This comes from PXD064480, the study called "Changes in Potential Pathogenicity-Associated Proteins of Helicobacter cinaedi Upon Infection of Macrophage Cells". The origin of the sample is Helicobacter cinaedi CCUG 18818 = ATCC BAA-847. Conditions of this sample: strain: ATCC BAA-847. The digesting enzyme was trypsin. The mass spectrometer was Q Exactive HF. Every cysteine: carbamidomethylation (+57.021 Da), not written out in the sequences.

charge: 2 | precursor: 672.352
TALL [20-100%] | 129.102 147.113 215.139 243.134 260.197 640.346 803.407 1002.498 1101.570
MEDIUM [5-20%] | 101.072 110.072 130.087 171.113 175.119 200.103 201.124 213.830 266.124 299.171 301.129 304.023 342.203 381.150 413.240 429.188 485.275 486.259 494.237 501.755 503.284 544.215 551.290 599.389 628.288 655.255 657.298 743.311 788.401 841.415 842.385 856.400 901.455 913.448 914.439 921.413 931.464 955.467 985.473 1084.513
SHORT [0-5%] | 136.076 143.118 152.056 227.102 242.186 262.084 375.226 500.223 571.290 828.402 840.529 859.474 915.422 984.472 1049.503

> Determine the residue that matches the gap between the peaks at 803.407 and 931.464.
Delta = 128.057; match: glutamine (Q) (residue mass 128.059).

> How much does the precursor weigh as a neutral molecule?
The value is 1342.689 Da, the product of (m/z − 1.00728) and 2.

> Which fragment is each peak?
101.072 → imm. Q
110.072 → imm. H
129.102 → y1-18
130.087 → y1-17
136.076 → imm. Y
143.118 → internal VA-28
147.113 → y1
171.113 → internal VA
200.103 → internal AQ
215.139 → a2
242.186 → y2-18
243.134 → b2
260.197 → y2
266.124 → internal HQ
299.171 → internal VAQ
301.129 → internal YH
342.203 → b3
375.226 → y3
381.150 → internal HQD
413.240 → b4
429.188 → internal QYH
485.275 → y4-18
486.259 → y4-17
494.237 → internal HQDI
500.223 → internal AQYH
501.755 → y8^2+
503.284 → y4
544.215 → internal YHQD
551.290 → y9^2+
640.346 → y5
803.407 → y6
841.415 → b7
913.448 → y7-18
914.439 → y7-17
931.464 → y7
985.473 → y8-17
1002.498 → y8
1084.513 → b9
1101.570 → y9

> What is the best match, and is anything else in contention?
LEVAQYHQDIK (prob. 99%)

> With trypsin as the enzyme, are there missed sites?
None present.

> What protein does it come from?
Uncharacterized protein (HCCG_00334, A0ABN0B8G8), residues 52 to 62 (not unique: other genes encoding it, 1).